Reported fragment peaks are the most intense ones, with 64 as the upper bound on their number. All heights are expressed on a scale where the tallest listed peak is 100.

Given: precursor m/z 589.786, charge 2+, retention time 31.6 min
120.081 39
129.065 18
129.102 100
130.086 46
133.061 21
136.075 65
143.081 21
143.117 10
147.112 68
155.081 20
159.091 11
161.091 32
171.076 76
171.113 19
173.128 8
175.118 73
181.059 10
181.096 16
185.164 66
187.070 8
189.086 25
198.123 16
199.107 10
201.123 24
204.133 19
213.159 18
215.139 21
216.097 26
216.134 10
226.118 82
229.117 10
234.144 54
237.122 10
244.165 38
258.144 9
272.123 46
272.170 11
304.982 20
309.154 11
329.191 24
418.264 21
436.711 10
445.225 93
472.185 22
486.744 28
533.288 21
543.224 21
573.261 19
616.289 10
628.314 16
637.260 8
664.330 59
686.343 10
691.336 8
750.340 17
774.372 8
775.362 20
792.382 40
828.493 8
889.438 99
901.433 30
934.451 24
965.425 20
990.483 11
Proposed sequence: TSTPQMDALSK (prob. 99%)
Modified residues: none | Molecular formula: C48H83N13O19S | Intensity explained: 60% | Bonds covered: 8 of 10 | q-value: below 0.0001 | Protein: Tyrosine-protein phosphatase non-receptor type 13 (Ptpn13, Q64512) | Measured neutral mass: 1177.557 Da
Fragment assignments: 129.10 = y1-H2O, 889.44 = y8, 445.23 = y8^2, 226.12 = int PQ, 171.08 = b2-H2O, 147.11 = y1, 664.33 = y6, 234.14 = y2, 272.12 = b3-H2O, 130.09 = y1-NH3, 792.38 = y7, 161.09 = a2, 486.74 = y9-H2O^2, 189.09 = b2, 201.12 = int LS, 472.19 = int PQMD, 418.26 = y4, 543.22 = int PQMDA, 533.29 = y5, 775.36 = y7-NH3, 171.11 = int TP-CO, 181.10 = int TP-H2O, 198.12 = int PQ-CO, 990.48 = y9, 216.13 = y2-H2O, 436.71 = y8-NH3^2, 199.11 = int TP, 258.14 = y5-H2O^2, 173.13 = int LS-CO, 774.37 = y7-H2O, 187.07 = int DA

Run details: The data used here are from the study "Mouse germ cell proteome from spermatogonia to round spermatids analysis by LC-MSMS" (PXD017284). Sample: Mus musculus. Experimental condition: material: male germ cells; fraction: fraction 1. Protease for the digest: trypsin. Instrument = Q Exactive HF; fragmentation = HCD.